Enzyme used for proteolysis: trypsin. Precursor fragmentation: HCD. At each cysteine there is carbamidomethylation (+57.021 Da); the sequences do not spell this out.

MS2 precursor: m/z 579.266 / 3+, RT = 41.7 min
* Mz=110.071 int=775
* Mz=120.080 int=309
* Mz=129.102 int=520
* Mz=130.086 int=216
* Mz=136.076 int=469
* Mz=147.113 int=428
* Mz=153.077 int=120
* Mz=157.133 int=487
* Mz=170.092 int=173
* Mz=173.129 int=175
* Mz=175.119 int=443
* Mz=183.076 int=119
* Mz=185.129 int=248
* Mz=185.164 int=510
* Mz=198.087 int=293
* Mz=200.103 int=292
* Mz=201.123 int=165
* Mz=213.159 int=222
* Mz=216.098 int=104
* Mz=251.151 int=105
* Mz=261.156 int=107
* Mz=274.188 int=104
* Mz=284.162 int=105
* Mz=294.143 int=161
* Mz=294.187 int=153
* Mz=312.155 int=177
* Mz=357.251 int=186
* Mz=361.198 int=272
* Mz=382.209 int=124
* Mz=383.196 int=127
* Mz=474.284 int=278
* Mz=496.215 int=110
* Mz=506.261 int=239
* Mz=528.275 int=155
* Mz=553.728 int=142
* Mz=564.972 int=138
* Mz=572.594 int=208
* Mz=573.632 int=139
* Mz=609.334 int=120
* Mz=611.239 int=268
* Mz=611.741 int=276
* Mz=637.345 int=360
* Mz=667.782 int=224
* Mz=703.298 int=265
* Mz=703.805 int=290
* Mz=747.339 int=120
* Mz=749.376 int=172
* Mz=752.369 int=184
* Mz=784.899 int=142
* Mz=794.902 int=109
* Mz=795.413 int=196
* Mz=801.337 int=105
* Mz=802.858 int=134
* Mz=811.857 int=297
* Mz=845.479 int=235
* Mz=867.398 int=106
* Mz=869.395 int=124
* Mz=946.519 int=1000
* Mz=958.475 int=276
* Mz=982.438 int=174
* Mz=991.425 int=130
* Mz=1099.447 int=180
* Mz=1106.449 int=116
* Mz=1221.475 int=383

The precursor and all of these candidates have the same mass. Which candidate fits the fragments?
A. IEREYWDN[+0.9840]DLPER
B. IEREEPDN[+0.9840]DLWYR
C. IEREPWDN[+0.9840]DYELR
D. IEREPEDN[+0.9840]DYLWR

Final answer: D, IEREPEDN[+0.9840]DYLWR.

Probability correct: 99%
Annotation:
136.076  immonium Y
175.119  y1
637.345  y4
811.857  y12^2+
474.284  y3
361.198  y2
752.369  y5
1099.447  b9
982.438  y7
528.275  b4
802.858  y12-H2O^2+
869.395  b7
382.209  b3-NH3
747.339  y11^2+
867.398  y6